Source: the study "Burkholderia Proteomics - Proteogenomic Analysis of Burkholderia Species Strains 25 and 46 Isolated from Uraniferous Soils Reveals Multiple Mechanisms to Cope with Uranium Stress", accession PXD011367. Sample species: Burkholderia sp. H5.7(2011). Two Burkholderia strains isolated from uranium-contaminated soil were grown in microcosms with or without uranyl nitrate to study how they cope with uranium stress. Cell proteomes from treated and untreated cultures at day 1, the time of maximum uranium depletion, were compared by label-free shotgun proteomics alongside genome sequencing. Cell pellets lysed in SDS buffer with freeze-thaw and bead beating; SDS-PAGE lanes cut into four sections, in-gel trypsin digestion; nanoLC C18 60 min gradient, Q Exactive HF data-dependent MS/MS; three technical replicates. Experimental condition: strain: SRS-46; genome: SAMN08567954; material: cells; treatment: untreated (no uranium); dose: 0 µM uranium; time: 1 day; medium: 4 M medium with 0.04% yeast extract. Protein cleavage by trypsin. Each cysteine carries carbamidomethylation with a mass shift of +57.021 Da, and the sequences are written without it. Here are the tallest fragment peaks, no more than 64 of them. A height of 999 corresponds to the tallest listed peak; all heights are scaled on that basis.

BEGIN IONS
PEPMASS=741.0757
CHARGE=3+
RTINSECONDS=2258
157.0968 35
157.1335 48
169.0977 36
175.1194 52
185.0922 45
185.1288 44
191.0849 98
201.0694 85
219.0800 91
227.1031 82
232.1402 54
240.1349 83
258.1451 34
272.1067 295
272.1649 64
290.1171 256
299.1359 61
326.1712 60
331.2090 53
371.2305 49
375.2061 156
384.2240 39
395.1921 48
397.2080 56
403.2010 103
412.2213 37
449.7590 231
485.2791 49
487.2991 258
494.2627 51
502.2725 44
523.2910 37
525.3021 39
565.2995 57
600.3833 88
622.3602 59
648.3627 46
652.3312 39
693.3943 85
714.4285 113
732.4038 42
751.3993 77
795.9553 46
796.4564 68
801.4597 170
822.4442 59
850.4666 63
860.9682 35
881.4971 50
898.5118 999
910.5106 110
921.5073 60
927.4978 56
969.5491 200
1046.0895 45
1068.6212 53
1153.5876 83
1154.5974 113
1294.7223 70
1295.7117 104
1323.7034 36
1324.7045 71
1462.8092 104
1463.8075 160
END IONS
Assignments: 175.1194 -> y(1) +R | 232.1402 -> y(2) +G | 331.2090 -> y(3) +V | 487.2991 -> y(5) +GV | 600.3833 -> y(6) +L | 714.4285 -> y(7) +N | 801.4597 -> y(8) +S | 898.5118 -> y(9) +P | 449.7590 -> y(9)^2 | 969.5491 -> y(10) +A | 485.2791 -> y(10)^2 | 1068.6212 -> y(11) +V | 1294.7223 -> y(13) +PE | 1462.8092 -> y(15) +PA | 795.9553 -> y(16)^2 +K | 219.0800 -> b(2) +MS | 290.1171 -> b(3) +A | 403.2010 -> b(4) +I | 502.2725 -> b(5) +V | 927.4978 -> b(9) | 1153.5876 -> b(11) +PE | 1323.7034 -> b(13) +VA | 201.0694 -> b(2)-18 | 272.1067 -> b(3)-18 | 191.0849 -> a(2) | 375.2061 -> a(4) | 1295.7117 -> a(13) | 157.0968 -> int. GV | 157.1335 -> int. AI-28 | 169.0977 -> int. PA | 185.0922 -> int. PS | 185.1288 -> int. AI | 227.1031 -> int. PE | 240.1349 -> int. EK-18 | 258.1451 -> int. EK | 299.1359 -> int. PSN | 326.1712 -> int. PEV | 371.2305 -> int. SAIV | 384.2240 -> int. NLGV | 395.1921 -> int. PAPE | 397.2080 -> int. APEV | 412.2213 -> int. PSNL | 494.2627 -> int. PAPEV | 565.2995 -> int. PAPEVA | 796.4564 -> y(16)^2+i | 1154.5974 -> b(11)+i | 1463.8075 -> y(15)+i
Candidates, best first:
  MSAIVEKPAPEVAPSNLGVVGR (very strong)
Modified residues: none | Elemental formula: C97H165N27O30S | Calculated monoisotopic mass: 2220.1936 Da | Error: +5.2 ppm | Backbone bonds with an ion: 17 of 21 | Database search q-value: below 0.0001 | Precursor neutral mass: 2220.205 Da | Order taken from the database: M1-S2, P8-A9, P10-E11, G18-V19